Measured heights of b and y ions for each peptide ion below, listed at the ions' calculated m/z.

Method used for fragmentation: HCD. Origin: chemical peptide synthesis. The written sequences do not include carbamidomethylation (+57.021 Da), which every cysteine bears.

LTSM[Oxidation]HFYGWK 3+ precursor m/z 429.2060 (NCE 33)
147.113 100 y1
215.139 16 b2
333.192 30 y2
390.214 55 y3
419.206 76 y6^2
492.723 18 y7^2
536.239 19 y8^2
553.277 78 y4
586.265 3 b5
586.763 20 y9^2
700.345 85 y5
837.404 78 y6
953.419 3 b8
984.440 6 y7

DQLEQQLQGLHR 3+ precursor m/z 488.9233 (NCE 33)
175.119 100 y1
241.645 5 y4^2
244.093 77 b2
312.178 39 y2
357.177 10 b3
425.262 13 y3
482.283 98 y4
486.219 7 b4
490.275 6 y8^2
610.342 89 y5
611.339 37 y10^2
614.278 4 b5
723.426 55 y6
742.337 5 b6
851.485 36 y7
979.543 15 y8

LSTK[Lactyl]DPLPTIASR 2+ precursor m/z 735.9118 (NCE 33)
175.119 6 y1
201.123 3 b2
262.151 3 y2
302.171 7 b3
322.690 1 y6^2
333.188 8 y3
414.229 1 b7^2
446.272 6 y4
502.287 1 b4
547.320 2 y5
585.330 1 y10^2
617.314 3 b5
644.373 32 y6
714.367 2 b6
757.457 4 y7
827.451 2 b7
854.509 100 y8
969.536 32 y9
1169.652 7 y10
1270.700 3 y11
1357.732 2 y12